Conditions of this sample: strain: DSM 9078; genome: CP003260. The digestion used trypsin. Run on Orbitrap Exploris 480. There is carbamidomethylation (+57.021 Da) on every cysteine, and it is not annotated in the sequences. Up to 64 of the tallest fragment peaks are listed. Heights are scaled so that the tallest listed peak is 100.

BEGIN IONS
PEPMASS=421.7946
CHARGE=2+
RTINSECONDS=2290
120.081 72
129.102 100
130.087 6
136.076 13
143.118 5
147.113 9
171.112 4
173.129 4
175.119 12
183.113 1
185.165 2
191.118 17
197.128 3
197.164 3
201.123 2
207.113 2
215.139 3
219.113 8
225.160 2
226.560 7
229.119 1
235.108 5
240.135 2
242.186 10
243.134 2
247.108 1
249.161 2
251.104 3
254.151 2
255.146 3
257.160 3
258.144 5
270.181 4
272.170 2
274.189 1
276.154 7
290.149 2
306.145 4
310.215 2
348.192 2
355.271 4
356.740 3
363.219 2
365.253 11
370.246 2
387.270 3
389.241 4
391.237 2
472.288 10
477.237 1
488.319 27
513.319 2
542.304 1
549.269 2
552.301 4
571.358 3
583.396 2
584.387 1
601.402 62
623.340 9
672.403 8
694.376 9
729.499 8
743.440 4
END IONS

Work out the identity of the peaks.
175.119 y1, 274.189 y2, 387.270 y3, 488.319 y4, 601.402 y5, 729.499 y6, 365.253 y6++, 242.186 b2, 355.271 b3, 257.160 y2-NH3, 370.246 y3-NH3, 583.396 y5-H2O, 356.740 y6-NH3++, 225.160 b2-NH3

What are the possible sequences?
* LKITLVR: 99%
Further peaks fit a co-eluting peptide: FAAYLEK, charge 2, m/z 421.23; its peaks: 147.113 y1, 219.113 b2, 276.154 y2, 290.149 b3, 389.241 y3, 552.301 y4, 623.340 y5, 694.376 y6